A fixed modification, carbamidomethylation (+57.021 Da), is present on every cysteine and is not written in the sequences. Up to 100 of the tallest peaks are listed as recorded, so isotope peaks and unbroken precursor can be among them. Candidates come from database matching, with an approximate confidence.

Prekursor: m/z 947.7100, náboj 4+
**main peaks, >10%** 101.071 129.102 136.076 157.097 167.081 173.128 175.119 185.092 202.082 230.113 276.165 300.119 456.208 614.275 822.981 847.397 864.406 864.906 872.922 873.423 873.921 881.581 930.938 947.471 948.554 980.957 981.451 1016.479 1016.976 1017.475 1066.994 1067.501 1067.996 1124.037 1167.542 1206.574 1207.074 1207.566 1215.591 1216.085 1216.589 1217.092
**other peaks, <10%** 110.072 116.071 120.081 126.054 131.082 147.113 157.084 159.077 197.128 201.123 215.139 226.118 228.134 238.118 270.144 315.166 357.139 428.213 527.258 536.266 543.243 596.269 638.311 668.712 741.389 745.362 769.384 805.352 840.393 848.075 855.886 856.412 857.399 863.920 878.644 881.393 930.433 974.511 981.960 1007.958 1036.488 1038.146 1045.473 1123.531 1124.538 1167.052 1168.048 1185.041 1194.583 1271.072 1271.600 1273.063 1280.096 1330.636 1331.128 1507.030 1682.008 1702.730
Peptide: GTPSDGVSLSNLTQPSLTATDQQQQEEHYRIETR as its M+1 isotope
Confidence: 65%
Next best: GTPSDGVSLSNLTQ[Deamidated]PSLTATDQQQQEEHYRIETR 25%
The extra dalton could be deamidation or an isotope peak.
Precursor neutral mass: 3786.811 Da (M+1 peak)
Fragment annotation (top candidate):
m/z 175.119: y(1) +R
m/z 276.165: y(2) +T
m/z 974.511: y(7)
m/z 872.922: y(13)^2
m/z 930.433: y(14)^2 +D
m/z 980.957: y(15)^2 +T
m/z 1016.479: y(16)^2 +A
m/z 1066.994: y(17)^2 +T
m/z 1123.531: y(18)^2 +L
m/z 1167.052: y(19)^2 +S
m/z 1215.591: y(20)^2 +P
m/z 159.077: b(2) +GT
m/z 614.275: b(7)
m/z 863.920: y(13)-H2O^2
m/z 864.406: y(13)-NH3^2
m/z 1007.958: y(16)-NH3^2
m/z 1206.574: y(20)-H2O^2
m/z 238.118: b(3)-H2O
m/z 596.269: b(7)-H2O
m/z 131.082: a(2)
m/z 228.134: a(3)
m/z 129.102: internal GV-CO
m/z 157.097: internal GV
m/z 167.081: internal PS-H2O
m/z 173.128: internal SL-CO
m/z 185.092: internal PS
m/z 197.128: internal LT-H2O
m/z 201.123: internal SL
m/z 202.082: internal SN
m/z 215.139: internal LT
m/z 226.118: internal QP
m/z 230.113: internal TQ
m/z 300.119: internal PSD
m/z 315.166: internal LSN
m/z 357.139: internal PSDG
m/z 456.208: internal PSDGV
m/z 543.243: internal PSDGVS
m/z 101.071: imm Q
m/z 110.072: imm H
m/z 136.076: imm Y
m/z 864.906: y(13)-NH3^2+i
m/z 873.423: y(13)^2+i
m/z 873.921: y(13)^2+2i
m/z 930.938: y(14)^2+i
m/z 981.451: y(15)^2+i
m/z 981.960: y(15)^2+2i
m/z 1016.976: y(16)^2+i
m/z 1017.475: y(16)^2+2i
m/z 1067.501: y(17)^2+i
m/z 1067.996: y(17)^2+2i
m/z 1124.037: y(18)^2+i
m/z 1124.538: y(18)^2+2i
m/z 1207.074: y(20)-H2O^2+i
m/z 1207.566: y(20)-H2O^2+2i
m/z 1216.085: y(20)^2+i
m/z 1216.589: y(20)^2+2i
m/z 1217.092: y(20)^2+3i

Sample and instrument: organism=Homo sapiens. Experimental condition: material: peripheral blood mononuclear cells; treatment: inflammatory stimulation plus dexamethasone; extract: nuclear proteins; method: Q Exactive LC-MS/MS. The protease here was trypsin. Fragmentation = HCD.